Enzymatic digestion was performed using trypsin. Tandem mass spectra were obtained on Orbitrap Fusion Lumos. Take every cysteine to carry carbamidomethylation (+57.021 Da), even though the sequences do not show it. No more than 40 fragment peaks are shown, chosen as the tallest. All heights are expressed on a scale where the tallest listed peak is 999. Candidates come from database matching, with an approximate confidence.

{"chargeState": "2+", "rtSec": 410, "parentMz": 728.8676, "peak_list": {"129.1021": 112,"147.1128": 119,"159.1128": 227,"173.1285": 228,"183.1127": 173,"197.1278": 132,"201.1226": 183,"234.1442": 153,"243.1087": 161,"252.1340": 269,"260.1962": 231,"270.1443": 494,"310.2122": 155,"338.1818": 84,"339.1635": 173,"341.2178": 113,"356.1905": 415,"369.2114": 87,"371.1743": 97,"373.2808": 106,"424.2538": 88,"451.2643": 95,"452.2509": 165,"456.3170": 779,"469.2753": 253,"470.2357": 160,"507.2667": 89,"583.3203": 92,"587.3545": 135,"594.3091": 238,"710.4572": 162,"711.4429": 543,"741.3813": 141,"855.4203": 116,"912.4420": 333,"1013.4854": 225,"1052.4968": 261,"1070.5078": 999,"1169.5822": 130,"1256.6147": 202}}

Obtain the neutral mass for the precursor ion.
That works out to 1455.721 Da: (m/z − 1.00728) × 2.

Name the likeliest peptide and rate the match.
1) VTSVGTGNFSSSVSK (firm)

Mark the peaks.
y1	147.1128
y2	234.1442
y6	594.3091
y7	741.3813
y8	855.4203
y9	912.4420
y10	1013.4854
y11	1070.5078
y12	1169.5822
y13	1256.6147
b2	201.1226
y1-H2O	129.1021
y11-H2O	1052.4968
b2-H2O	183.1127
b3-H2O	270.1443
b4-H2O	369.2114
a2	173.1285